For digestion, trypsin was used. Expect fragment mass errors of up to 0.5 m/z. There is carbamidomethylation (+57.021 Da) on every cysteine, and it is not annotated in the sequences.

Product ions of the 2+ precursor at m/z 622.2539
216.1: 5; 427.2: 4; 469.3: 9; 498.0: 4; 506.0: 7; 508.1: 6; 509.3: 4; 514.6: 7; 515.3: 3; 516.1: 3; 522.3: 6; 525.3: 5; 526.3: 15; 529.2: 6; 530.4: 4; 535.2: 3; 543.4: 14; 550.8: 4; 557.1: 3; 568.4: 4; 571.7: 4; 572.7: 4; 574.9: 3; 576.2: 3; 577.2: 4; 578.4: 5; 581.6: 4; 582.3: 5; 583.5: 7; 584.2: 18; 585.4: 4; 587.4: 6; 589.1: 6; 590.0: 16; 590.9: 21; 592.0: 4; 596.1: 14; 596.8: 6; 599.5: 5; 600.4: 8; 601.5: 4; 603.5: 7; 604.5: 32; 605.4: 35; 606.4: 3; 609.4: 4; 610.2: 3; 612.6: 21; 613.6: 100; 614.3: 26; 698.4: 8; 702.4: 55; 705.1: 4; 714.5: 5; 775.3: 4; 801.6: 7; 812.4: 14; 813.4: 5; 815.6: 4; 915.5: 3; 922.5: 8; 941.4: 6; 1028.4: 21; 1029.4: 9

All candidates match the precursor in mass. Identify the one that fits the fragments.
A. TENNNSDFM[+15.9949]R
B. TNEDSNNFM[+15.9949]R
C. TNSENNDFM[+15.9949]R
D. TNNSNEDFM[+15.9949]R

C, sequence TNSENNDFM[+15.9949]R. Matching the b and y ions to the spectrum gives 5 for A, 8 for B, 11 for C and 8 for D.

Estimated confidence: 0.99
Fragment matches:
m/z 216.1: b2
m/z 469.3: y3
m/z 529.2: b5-NH3
m/z 584.2: y4
m/z 585.4: y4 iso1
m/z 613.6: precursor-H2O++
m/z 698.4: y5
m/z 775.3: b7
m/z 812.4: y6
m/z 813.4: y6 iso1
m/z 922.5: b8
m/z 941.4: y7
m/z 1028.4: y8
m/z 1029.4: y8 iso1